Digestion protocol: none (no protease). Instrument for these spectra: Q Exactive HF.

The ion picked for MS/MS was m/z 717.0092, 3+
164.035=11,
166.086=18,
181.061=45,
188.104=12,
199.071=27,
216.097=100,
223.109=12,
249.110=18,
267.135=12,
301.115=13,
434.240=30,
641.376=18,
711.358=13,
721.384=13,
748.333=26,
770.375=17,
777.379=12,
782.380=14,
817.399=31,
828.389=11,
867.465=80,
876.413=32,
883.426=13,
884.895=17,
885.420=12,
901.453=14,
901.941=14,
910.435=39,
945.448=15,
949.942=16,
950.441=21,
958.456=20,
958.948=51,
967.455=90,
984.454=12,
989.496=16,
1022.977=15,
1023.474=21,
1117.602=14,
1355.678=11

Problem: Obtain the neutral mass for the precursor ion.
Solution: The expression (m/z − 1.00728) × 3 evaluates to 2148.006 Da.

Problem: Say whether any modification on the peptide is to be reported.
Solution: None to report.

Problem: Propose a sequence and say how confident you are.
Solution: SQNGEFMTHKLKHTENTF [0.99]

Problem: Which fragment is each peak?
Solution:
mz,ion
166.086,y1
188.104,a2
199.071,b2-NH3
216.097,b2
267.135,y2
301.115,int(NGE)
748.333,y6
817.399,y13 2+
876.413,y7
901.453,y15-H2O 2+
901.941,y15-NH3 2+
910.435,y15 2+
958.456,y16-H2O 2+
958.948,y16-NH3 2+
967.455,y16 2+
989.496,y8
1022.977,y17-NH3 2+
1023.474,y17-NH3 2+ isotope
1117.602,y9
1355.678,y11